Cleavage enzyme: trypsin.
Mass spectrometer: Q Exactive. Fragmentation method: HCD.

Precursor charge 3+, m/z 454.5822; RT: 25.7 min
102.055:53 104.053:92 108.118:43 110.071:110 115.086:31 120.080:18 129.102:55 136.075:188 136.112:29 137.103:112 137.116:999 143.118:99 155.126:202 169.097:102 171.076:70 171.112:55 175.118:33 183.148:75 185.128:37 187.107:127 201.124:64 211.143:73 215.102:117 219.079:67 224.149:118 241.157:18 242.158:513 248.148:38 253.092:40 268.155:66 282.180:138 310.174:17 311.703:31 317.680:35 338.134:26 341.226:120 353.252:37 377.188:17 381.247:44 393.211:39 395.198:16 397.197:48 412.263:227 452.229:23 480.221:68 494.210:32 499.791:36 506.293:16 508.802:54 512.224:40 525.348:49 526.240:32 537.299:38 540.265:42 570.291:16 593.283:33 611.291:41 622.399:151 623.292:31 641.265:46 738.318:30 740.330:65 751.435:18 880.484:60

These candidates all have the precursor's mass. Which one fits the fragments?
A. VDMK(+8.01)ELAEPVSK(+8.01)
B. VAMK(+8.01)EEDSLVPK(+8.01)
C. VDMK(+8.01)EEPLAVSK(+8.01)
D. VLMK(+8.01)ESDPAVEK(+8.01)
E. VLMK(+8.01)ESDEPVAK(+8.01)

Best fit: C

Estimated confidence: 99%
Matched peaks:
  102.055 imm E
  104.053 imm M
  137.116 y1-H2O
  155.126 y1
  187.107 a2
  215.102 b2
  224.149 y2-H2O
  242.158 y2
  282.180 internal-PLA
  311.703 y6^2
  341.226 y3
  377.188 internal-K(+8.01)EE-H2O
  381.247 internal-PLAV
  395.198 internal-K(+8.01)EE
  397.197 internal-MK(+8.01)E
  412.263 y4
  499.791 y9-H2O^2
  508.802 y9^2
  512.224 internal-DMK(+8.01)E
  525.348 y5
  526.240 internal-MK(+8.01)EE
  593.283 b5-H2O
  611.291 b5
  622.399 y6
  740.330 b6
  751.435 y7
  880.484 y8